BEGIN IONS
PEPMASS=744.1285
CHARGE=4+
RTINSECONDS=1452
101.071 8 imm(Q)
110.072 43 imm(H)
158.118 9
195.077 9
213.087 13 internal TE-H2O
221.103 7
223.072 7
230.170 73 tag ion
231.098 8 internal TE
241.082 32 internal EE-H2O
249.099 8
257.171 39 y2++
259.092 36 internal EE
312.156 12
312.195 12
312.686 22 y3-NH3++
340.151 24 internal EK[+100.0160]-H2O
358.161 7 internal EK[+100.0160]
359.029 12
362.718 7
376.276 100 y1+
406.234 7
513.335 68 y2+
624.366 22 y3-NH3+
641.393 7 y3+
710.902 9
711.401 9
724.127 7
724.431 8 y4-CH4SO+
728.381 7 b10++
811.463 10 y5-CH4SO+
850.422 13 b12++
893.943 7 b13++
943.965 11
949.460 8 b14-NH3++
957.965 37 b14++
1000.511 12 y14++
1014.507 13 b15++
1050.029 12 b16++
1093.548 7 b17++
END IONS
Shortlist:
* [+229.1629]-GTVQTEEK[+100.0160]PREDSQLASM[+15.9949]QHK[+229.1629] | 0.65
* anything else | 0.35

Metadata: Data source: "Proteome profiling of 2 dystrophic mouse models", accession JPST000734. Biological source: Mus musculus. Sample conditions: strain: C57BL/6 background; material: tibialis anterior muscle; health: mixed: healthy and Duchenne muscular dystrophy models; time: 80 weeks of age; multiplexed genotypes: wild type, mdx, mdx52 (3 mice each); fraction: IEF fraction 49. Cleaved with trypsin. Setup: Q Exactive, HCD.